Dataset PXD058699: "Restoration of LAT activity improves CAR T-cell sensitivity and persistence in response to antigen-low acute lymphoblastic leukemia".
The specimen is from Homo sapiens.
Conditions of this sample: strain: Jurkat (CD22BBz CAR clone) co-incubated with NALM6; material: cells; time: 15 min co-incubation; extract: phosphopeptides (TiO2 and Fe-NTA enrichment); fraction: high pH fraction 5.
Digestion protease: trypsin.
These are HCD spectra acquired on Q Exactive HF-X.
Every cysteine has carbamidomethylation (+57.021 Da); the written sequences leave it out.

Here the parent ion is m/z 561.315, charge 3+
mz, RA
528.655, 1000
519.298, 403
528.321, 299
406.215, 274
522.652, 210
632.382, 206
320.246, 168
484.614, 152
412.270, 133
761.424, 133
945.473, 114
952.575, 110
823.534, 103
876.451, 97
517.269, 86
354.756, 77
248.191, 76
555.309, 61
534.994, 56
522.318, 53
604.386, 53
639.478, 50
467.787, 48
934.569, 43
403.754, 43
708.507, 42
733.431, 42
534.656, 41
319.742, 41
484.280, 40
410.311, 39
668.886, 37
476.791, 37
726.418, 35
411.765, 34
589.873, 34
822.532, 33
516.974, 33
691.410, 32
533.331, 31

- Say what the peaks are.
  y2: 248.191
y3: 410.311
y5: 639.478
y5++: 320.246
b4: 406.215
b5: 519.298
b6: 632.382
b7: 761.424
b8: 876.451
y6-H3PO4: 708.507
y6-H3PO4++: 354.756
y7-H3PO4: 823.534
y7-H3PO4++: 412.270
y8-H3PO4: 952.575
y8-H3PO4++: 476.791
y8-NH3++: 517.269
y9-H3PO4++: 533.331
y10-H3PO4++: 589.873
b9-H3PO4: 945.473
b12-H3PO4++: 668.886
a6: 604.386
a7: 733.431
parent-H3PO4+++: 528.655
parent-H2O+++: 555.309

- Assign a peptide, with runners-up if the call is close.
  R[+6.0201]AGDLLEDS[+79.9663]PK[+4.0251]R[+6.0201]PK[+4.0251]
Estimated confidence: 99%

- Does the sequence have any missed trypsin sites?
  Zero missed sites.

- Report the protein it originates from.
  Hepatoma-derived growth factor (HDGF, P51858), residues 157 to 170.

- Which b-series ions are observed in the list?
  b4, b5, b6, b7 and b8.